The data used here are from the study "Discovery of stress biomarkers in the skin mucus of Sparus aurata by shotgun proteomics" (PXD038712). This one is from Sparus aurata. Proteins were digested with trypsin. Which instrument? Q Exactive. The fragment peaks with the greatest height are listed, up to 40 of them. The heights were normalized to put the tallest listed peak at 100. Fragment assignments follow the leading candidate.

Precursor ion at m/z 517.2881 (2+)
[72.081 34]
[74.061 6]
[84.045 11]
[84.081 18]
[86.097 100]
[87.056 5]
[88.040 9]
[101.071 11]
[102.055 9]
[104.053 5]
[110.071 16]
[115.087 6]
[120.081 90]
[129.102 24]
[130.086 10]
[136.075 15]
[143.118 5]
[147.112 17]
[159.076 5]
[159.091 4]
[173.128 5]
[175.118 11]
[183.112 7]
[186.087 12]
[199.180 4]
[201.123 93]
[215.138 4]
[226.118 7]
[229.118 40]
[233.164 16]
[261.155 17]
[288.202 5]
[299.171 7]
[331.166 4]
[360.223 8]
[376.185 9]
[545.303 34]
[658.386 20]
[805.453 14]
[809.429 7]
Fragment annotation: y1 +K = 147.112, y2 +N = 261.155, y3 +V = 360.223, y5 +GQ = 545.303, y6 +L = 658.386, y7 +F = 805.453, b2 +DL = 229.118, b3 +F = 376.185, y1-H2O = 129.102, y1-NH3 = 130.086, a1 = 88.040, a2 = 201.123, internal GQ = 186.087, internal LGQ = 299.171, Imm-V = 72.081, Imm-Q-NH3 = 84.045, Imm-K-NH3 = 84.081, Imm-L/I = 86.097, Imm-N = 87.056, Imm-Q = 101.071, Imm-F = 120.081
Suggested sequence: DLFLGQVNK
Match probability: 99%
Mods: none
Chemical formula: C47H76N12O14
Mass error: +1.2 ppm
Backbone bonds with an ion: 6 of 8
Protein match: Complex I assembly factor ACAD9, mitochondrial (ACAD9, A0A671WD65)
Taxon: Sparus aurata
Precursor neutral mass: 1032.562 Da
Stretches of unproven order: D1-L2, G5-Q6